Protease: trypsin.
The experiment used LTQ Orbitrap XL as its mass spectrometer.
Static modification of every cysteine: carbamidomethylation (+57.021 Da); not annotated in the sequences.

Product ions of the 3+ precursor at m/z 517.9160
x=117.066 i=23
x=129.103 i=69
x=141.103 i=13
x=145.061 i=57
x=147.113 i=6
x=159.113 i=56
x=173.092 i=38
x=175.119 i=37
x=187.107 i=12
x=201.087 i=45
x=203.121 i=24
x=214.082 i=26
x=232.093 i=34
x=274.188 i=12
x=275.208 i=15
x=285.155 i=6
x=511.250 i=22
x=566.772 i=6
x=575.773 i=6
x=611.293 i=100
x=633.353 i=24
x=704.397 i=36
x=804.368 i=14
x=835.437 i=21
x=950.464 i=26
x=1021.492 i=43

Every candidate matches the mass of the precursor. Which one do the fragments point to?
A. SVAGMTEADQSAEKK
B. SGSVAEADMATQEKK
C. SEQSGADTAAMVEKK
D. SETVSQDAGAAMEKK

Choose B, SGSVAEADMATQEKK.

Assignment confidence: near certain
Identified fragments: 117.07 (a2), 129.10 (y1-H2O), 145.06 (b2), 147.11 (y1), 159.11 (int SV-CO), 173.09 (int AT), 187.11 (int SV), 201.09 (int AE), 214.08 (b3-H2O), 232.09 (b3), 275.21 (y2), 511.25 (y9²⁺), 566.77 (y10-H2O²⁺), 575.77 (y10²⁺), 611.29 (y11²⁺), 633.35 (y5), 704.40 (y6), 835.44 (y7), 950.46 (y8), 1021.49 (y9)